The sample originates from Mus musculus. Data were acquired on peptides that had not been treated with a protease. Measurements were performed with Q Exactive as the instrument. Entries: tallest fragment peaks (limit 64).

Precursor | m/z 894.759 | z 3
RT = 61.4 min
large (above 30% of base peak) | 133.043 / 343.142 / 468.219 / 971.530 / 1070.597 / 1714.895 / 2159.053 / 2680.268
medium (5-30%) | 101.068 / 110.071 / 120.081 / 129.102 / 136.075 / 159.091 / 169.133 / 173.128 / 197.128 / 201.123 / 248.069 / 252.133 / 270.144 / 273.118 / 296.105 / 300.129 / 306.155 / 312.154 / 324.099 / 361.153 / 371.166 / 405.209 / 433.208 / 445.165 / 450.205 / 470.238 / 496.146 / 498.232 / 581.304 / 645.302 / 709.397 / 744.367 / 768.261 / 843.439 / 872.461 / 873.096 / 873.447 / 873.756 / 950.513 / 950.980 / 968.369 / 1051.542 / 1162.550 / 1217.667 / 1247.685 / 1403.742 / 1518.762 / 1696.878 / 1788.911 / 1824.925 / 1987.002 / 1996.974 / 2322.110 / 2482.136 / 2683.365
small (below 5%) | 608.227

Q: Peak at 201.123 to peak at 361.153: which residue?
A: The gap amounts to 160.030; the matching residue is cysteine (C) with carbamidomethylation at residue mass 160.031.

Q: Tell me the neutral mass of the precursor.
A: The value is 2681.255 Da, the product of (m/z − 1.00728) and 3.

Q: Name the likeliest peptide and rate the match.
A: LSC[Carbamidomethyl]YGDSGQPVDWFVVYKLPAHSG (prob. 99%)

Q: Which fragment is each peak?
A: imm. H 110.071, imm. F 120.081, imm. C(cam) 133.043, imm. Y 136.075, imm. W 159.091, internal PV-CO 169.133, a2 173.128, internal PV 197.128, b2 201.123, internal SC[Carbamidomethyl] 248.069, internal SGQ 273.118, internal C[Carbamidomethyl]Y-CO 296.105, y3 300.129, internal PAH 306.155, internal PVD 312.154, internal C[Carbamidomethyl]Y 324.099, b3-H2O 343.142, b3 361.153, y4 371.166, y5-H2O 450.205, y5 468.219, internal C[Carbamidomethyl]YGD 496.146, internal PVDW 498.232, y6 581.304, internal PVDWF 645.302, y7 709.397, internal PVDWFV 744.367, y8 872.461, b9 968.369, y9 971.530, y10 1070.597, y11 1217.667, y12 1403.742, y13 1518.762, y15-H2O 1696.878, y15 1714.895, y16-H2O 1824.925, y18 1987.002, y20 2159.053, y21 2322.110, y22 2482.136

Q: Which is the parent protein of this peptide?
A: Deoxyribonuclease-2-alpha (Dnase2, P56542), residues 20 to 43.

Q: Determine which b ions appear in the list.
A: b2, b3 and b9.